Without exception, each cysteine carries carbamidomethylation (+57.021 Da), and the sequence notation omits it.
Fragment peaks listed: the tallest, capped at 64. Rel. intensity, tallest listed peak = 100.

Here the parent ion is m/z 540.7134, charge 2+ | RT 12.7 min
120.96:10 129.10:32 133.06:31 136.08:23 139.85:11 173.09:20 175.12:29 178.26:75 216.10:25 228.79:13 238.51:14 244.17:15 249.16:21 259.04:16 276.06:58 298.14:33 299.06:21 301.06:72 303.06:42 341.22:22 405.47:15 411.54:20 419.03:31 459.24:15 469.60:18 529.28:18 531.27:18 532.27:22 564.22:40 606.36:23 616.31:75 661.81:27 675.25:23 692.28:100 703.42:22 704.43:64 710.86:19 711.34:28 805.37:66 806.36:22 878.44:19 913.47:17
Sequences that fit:
- DCIQDCNR | high, 98%
Chemical formula: C39H65N15O17S2 | Calculated monoisotopic mass: 1079.4124 Da | Precursor mass error: -0.2 ppm | Intensity explained: 19% | Bond coverage: 4 of 7 | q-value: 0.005 | Protein: Sperm-associated antigen 1 (Spag1, Q80ZX8) | Residues: 490-497 | Precursor neutral mass: 1079.412 Da | Residues whose order the peaks leave open: D1-C2, D5-N7
Peaks accounted for: 175.12 (y1 +R) | 564.22 (y4 +DCN) | 692.28 (y5 +Q) | 276.06 (b2 +DC) | 675.25 (y5-NH3)

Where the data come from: The sample material stems from Mus musculus. The study profiles the protein composition of 80S monosomes purified from nine adult mouse tissues to look for tissue-specific ribosome heterogeneity. It also profiles testes at 1, 2, 3 and 4 weeks after birth to follow ribosome composition during testis development. Conditions of this sample: material: testis; time: adult; extract: 80S ribosome (monosome) proteins. The proteins underwent trypsin digestion. Measured on Orbitrap Fusion Lumos (HCD).